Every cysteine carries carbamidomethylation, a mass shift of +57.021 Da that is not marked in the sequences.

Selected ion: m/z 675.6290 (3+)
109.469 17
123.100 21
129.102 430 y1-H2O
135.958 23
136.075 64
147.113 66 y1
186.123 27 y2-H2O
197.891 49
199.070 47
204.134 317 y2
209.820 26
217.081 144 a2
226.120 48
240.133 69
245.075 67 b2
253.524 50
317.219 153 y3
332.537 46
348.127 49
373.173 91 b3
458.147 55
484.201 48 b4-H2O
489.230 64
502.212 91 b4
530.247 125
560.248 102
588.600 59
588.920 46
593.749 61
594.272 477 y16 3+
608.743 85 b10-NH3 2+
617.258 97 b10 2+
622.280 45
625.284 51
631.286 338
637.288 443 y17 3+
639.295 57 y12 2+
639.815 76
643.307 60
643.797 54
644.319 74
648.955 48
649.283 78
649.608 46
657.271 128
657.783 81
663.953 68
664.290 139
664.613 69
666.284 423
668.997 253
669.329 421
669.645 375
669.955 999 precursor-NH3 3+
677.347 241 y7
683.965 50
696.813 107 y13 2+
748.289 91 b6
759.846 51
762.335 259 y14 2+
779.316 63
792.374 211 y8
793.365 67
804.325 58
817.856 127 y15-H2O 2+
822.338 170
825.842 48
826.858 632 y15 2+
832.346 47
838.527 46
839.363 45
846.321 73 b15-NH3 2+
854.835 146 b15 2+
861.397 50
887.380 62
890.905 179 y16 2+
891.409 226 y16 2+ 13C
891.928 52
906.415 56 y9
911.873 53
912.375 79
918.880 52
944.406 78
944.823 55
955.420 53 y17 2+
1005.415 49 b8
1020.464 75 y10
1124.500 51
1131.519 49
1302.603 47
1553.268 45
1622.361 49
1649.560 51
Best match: DEKEMDKENNDGSSEIGK, 99%
Modifications: none
Chemical formula: C79H129N23O37S
Theoretical neutral mass: 2023.8640 Da
Intensity explained: 54%
Observed mass: 2023.865 Da
Residues the ladder does not order: K7-E8, G12-E15

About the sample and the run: Sample conditions: run type: standard. Fragmentation = HCD. The peptides are synthetic standards.